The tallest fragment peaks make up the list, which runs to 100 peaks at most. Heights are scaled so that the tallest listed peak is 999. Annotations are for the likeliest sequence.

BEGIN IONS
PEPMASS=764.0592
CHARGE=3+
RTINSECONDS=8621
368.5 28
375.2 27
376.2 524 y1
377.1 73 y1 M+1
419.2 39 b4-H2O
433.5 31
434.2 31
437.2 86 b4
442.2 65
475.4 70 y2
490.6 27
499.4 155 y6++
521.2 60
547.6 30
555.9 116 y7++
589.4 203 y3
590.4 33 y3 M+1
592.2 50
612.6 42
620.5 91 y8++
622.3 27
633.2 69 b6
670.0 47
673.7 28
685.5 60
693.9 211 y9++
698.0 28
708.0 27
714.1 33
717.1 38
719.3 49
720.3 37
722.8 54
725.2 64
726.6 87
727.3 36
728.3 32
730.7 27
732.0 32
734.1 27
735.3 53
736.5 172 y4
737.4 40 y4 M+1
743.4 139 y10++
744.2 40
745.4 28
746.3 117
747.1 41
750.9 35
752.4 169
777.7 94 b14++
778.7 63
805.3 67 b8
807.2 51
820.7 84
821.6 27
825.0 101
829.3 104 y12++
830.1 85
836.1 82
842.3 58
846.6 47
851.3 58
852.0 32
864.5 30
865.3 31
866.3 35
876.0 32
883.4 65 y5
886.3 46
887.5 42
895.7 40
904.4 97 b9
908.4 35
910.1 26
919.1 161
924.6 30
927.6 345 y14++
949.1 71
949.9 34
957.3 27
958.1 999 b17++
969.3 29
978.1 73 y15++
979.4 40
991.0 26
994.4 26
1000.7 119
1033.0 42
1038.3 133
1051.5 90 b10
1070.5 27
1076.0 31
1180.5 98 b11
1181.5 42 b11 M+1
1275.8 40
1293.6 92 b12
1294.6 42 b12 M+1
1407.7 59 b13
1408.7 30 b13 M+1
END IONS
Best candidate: TSFTPVGDVFELNFM[+15.9949]NVK[+229.1629] (99%)
Modified residues: oxidation on M15 and a TMT 6/10/11-plex tag on K18
Calculated mass: 2289.1554 Da
Precursor error: +0.2 ppm
Matched intensity: 56%
Cleavages seen: 13 of 17
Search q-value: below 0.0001
Organism: Homo sapiens
Residues the ladder does not order: T1-F3, P5-V6, G7-D8

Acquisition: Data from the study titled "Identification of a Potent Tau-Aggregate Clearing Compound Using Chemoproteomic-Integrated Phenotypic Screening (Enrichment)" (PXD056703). The sample analysed here came from Homo sapiens. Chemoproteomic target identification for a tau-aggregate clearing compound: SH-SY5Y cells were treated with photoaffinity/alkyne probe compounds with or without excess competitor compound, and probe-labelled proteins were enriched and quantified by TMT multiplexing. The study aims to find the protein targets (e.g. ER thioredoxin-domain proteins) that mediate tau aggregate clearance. Conditions of this sample: strain: SH-SY5Y; material: cell lysate; extract: streptavidin enrichment of probe-labelled proteins. Digest: trypsin. Fragment spectra were generated by CID and measured on Orbitrap Fusion Lumos. The fragment scans are low resolution (about ±0.5 m/z).